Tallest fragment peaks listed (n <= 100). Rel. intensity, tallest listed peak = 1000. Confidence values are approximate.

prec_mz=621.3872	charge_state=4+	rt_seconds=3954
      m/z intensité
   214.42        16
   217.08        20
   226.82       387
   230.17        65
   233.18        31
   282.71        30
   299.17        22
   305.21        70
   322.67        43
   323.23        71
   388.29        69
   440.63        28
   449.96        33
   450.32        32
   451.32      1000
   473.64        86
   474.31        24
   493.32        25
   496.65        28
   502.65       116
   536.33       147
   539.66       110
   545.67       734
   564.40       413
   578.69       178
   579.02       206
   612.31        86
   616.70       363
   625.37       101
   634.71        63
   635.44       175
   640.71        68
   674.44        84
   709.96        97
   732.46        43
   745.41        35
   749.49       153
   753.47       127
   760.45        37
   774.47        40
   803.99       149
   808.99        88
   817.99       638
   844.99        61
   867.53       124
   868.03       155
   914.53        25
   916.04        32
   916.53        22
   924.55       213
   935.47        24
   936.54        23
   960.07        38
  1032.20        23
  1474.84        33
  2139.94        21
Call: [+304.2071]-RK[+304.2071]VNQLASEVNALK[+304.2071]
Probability correct: 0.99
Next best: none in contention
Chemical formula: C91[13C]21H195N25[15N]6O30; Share of listed intensity explained: 74%; Protein: Flagellar motor switch protein FliG C-terminal domain-containing protein (B9G79_14110, A0A1Z3NB04); Location: 197-210; Organism: Bdellovibrio bacteriovorus; Measured neutral mass: 2481.520 Da
Ions assigned:
  217.08 int(SE)
  282.71 y2++
  299.17 int(NAL)
  305.21 whole tag
  449.96 b6+++
  451.32 y1
  473.64 b7+++
  502.65 b8+++
  545.67 b9+++
  564.40 y2
  578.69 b10+++
  579.02 b10+++ 13C
  616.70 b11+++
  635.44 y3
  674.44 b6++
  709.96 b7++
  732.46 y4-NH3
  749.49 y4
  753.47 b8++
  808.99 b9-H2O++
  817.99 b9++
  867.53 b10++
  868.03 b10++ 13C
  916.04 b11-NH3++
  924.55 b11++
  960.07 b12++

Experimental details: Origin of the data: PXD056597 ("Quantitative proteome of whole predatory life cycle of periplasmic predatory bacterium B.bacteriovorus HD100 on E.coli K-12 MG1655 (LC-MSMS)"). The material is from Bdellovibrio bacteriovorus HD100. Enzyme: trypsin. For these measurements the instrument was Orbitrap Fusion Lumos.